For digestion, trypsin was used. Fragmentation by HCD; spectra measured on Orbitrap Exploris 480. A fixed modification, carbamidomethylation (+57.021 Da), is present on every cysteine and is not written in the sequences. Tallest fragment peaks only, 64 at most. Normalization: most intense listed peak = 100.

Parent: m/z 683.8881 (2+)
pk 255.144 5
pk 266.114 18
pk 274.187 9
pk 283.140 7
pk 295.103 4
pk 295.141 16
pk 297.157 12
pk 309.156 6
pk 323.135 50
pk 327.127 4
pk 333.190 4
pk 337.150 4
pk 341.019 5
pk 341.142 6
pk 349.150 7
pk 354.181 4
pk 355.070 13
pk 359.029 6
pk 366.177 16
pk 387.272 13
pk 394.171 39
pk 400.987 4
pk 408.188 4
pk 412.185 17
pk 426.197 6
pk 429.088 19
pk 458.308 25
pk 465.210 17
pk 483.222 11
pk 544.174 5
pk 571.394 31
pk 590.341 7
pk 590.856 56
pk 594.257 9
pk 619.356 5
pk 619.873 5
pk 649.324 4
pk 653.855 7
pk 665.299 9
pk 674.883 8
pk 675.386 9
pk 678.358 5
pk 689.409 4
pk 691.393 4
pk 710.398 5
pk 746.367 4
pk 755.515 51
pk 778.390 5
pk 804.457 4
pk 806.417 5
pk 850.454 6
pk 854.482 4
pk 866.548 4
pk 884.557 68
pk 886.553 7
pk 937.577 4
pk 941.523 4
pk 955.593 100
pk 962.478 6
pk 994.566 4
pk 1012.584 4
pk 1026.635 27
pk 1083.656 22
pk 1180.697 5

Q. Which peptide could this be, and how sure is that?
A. EGPGAAEALLALVR, confident

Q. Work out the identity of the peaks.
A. y9 (955.593); y8 (884.557); y12(2+) (590.856); y7 (755.515); b4-H2O (323.135); b5-H2O (394.171); y5 (571.394); y10 (1026.635); y4 (458.308); y11 (1083.656); b3-H2O (266.114); b5 (412.185); b6-H2O (465.210); y3 (387.272); internal PGAA (297.157); b6 (483.222); b8-H2O (665.299); b7-H2O (594.257); precursor-NH3(2+) (675.386); y2 (274.187); precursor-H2O(2+) (674.883); internal GPGA (283.140); b4 (341.142); internal PGAAE (426.197); b11-H2O (962.478); y12 (1180.697); y13(2+) (619.356); y8-H2O (866.548); y9-H2O (937.577)

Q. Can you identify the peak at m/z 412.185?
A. That peak, m/z 412.185, is b5: the first 5 residues (EGPGA), charge 1+.

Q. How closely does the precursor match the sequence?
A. From the calculated m/z, 683.8881, an error of 0.0 ppm follows.

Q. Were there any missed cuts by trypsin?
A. No.